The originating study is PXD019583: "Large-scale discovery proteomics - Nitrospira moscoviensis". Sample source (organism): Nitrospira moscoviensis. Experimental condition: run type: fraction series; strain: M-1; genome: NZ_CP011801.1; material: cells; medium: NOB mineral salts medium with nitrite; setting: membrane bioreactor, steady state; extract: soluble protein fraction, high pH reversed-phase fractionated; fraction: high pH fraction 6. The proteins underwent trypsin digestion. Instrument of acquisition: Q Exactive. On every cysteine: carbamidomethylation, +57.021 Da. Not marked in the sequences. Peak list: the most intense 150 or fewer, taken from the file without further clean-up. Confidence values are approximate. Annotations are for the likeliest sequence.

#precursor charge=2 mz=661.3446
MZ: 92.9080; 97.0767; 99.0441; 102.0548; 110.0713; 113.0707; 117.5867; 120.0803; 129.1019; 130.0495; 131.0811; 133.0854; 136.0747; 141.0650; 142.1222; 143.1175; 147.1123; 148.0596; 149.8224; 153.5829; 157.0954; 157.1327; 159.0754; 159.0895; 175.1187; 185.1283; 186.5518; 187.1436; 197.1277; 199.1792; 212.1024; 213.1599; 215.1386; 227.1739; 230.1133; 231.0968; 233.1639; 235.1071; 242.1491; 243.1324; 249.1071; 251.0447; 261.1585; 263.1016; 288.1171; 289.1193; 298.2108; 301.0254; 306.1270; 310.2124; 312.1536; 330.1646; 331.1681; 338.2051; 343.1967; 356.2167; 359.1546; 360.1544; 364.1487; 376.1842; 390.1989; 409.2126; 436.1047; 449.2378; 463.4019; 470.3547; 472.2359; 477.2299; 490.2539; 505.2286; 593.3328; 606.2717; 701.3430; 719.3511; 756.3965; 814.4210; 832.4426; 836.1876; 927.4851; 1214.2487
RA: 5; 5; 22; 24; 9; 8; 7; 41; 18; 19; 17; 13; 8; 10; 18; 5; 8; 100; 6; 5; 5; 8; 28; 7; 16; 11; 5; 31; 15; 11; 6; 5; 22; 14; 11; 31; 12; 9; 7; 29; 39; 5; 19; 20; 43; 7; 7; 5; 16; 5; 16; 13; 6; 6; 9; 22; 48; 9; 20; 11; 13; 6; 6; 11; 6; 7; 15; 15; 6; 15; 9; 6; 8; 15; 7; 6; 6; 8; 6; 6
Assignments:
y1 +E: 148.0596
y2 +T: 249.1071
y3 +G: 306.1270
y5 +LA: 490.2539
b2 +LT: 215.1386
b3 +D: 330.1646
b4 +F: 477.2299
b6 +LE: 719.3511
b7 +L: 832.4426
y1-H2O: 130.0495
y2-H2O: 231.0968
y3-H2O: 288.1171
y4-H2O: 359.1546
y5-H2O: 472.2359
b2-H2O: 197.1277
b3-H2O: 312.1536
b6-H2O: 701.3430
b7-H2O: 814.4210
a2: 187.1436
a4: 449.2378
internal GT-CO: 131.0811
internal GT-H2O: 141.0650
internal LA-CO: 157.1327
internal GT: 159.0754
internal LA: 185.1283
internal LL-CO: 199.1792
internal AGT-H2O: 212.1024
internal LL: 227.1739
internal AGT: 230.1133
internal FL-CO: 233.1639
internal DF-CO: 235.1071
internal LAG: 242.1491
internal LE: 243.1324
internal FL: 261.1585
internal DF: 263.1016
internal LLA: 298.2108
internal LEL-H2O: 338.2051
internal LAGT: 343.1967
internal LEL: 356.2167
internal TDF: 364.1487
internal DFL: 376.1842
internal FLE: 390.1989
internal DFLE: 505.2286
immonium E: 102.0548
immonium F: 120.0803
y3-H2O isotope: 289.1193
b3 isotope: 331.1681
y4-H2O isotope: 360.1544
Peptide call: LTDFLELLAGTE
How sure: firm
Monoisotopic mass: 1320.6813 Da
Precursor mass error: -5.0 ppm
Share of listed intensity explained: 77%
Cleavages seen: 8 of 11
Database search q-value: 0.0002
Organism: Nitrospira moscoviensis
Observed mass: 1320.675 Da
Stretches of unproven order: L1-T2, L5-E6, L8-A9